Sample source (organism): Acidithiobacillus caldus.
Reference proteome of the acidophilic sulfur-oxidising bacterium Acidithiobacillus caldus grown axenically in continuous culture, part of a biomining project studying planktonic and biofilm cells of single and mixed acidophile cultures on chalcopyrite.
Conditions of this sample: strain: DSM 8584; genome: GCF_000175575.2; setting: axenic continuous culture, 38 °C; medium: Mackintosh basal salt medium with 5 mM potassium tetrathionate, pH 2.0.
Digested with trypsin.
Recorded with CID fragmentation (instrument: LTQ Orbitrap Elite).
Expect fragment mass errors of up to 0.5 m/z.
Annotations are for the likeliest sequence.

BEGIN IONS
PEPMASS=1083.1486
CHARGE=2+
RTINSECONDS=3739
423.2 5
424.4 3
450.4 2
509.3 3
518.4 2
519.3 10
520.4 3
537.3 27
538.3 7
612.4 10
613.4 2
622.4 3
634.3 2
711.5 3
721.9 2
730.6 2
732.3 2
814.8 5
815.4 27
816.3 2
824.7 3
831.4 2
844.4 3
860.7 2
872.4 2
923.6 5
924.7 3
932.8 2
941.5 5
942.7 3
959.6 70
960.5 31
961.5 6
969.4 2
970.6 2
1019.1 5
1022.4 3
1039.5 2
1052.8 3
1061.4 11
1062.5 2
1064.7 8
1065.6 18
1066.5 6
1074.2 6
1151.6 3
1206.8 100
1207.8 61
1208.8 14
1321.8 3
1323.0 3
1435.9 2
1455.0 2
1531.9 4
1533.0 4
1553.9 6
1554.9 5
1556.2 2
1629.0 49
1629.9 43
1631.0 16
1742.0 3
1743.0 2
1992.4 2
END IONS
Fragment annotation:
612.4 → y6
711.5 → y7
824.7 → y8
923.6 → y9
1206.8 → y12
1321.8 → y13
1531.9 → y15
1629.0 → y16
815.4 → y16^2
1742.0 → y17
1019.1 → y20^2
537.3 → b5
634.3 → b6
844.4 → b8
959.6 → b9
1455.0 → b14
1553.9 → b15
519.3 → b5-H2O
941.5 → b9-H2O
1039.5 → b10-NH3
509.3 → a5
1074.2 → p-H2O^2
538.3 → b5+i
613.4 → y6+i
924.7 → y9+i
942.7 → b9-H2O+i
960.5 → b9+i
1207.8 → y12+i
1323.0 → y13+i
1533.0 → y15+i
1554.9 → b15+i
1629.9 → y16+i
1743.0 → y17+i
Match: KTGHLPPLDPSVVIVPAGIVR (99%)
PTMs: none | Chemical formula: C100H169N27O26 | Calculated monoisotopic mass: 2164.2732 Da | Error: +4.4 ppm | Bond coverage: 10 of 20 | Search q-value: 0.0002 | Species: Acidithiobacillus caldus